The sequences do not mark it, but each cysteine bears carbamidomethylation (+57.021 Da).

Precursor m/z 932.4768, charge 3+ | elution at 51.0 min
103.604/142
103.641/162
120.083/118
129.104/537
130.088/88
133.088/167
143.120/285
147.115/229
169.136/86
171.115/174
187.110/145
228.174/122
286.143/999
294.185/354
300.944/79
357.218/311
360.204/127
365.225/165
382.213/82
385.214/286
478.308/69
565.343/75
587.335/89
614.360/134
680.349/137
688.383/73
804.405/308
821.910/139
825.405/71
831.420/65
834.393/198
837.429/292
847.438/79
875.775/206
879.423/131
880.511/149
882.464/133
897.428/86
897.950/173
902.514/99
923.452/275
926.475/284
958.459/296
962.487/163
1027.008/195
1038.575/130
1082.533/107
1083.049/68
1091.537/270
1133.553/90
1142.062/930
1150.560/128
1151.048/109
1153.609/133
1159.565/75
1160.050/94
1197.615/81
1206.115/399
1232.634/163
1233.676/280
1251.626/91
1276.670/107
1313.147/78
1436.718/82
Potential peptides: {"GIDVKTEEETTRPADDSAPFASLAFK": "very high, 99%"}
Molecular formula: C122H191N31O44
Error: +15.2 ppm
Intensity explained: 72%
Bonds covered: 17 of 25
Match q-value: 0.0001
Measured neutral mass: 2794.409 Da
Peak labels:
- 120.083: F immonium
- 129.104: y1-H2O
- 130.088: y1-NH3
- 143.120: a2
- 147.115: y1
- 171.115: b2
- 228.174: int VK
- 286.143: b3
- 294.185: y2
- 357.218: a4
- 365.225: y3
- 385.214: b4
- 478.308: y4
- 565.343: y5
- 614.360: b6
- 680.349: b12++
- 821.910: b15++
- 837.429: y23+++
- 847.438: y16++
- 875.775: y24+++
- 879.423: b16++
- 880.511: y8
- 926.475: prec-H2O+++
- 958.459: b18++
- 962.487: y18++
- 1027.008: y19++
- 1038.575: y10
- 1082.533: y20-H2O++
- 1091.537: y20++
- 1133.553: y21-NH3++
- 1142.062: y21++
- 1150.560: b22-H2O++
- 1151.048: b22-NH3++
- 1153.609: y11
- 1159.565: b22++
- 1206.115: y22++
- 1251.626: b24++
- 1313.147: y24++
- 1436.718: y14

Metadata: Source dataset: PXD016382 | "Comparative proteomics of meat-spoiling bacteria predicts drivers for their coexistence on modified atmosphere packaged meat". Recorded for this sample: material: bacterial cells; medium: meat simulation medium; time: exponential growth phase. Digested with trypsin. These are HCD spectra acquired on Q Exactive HF-X.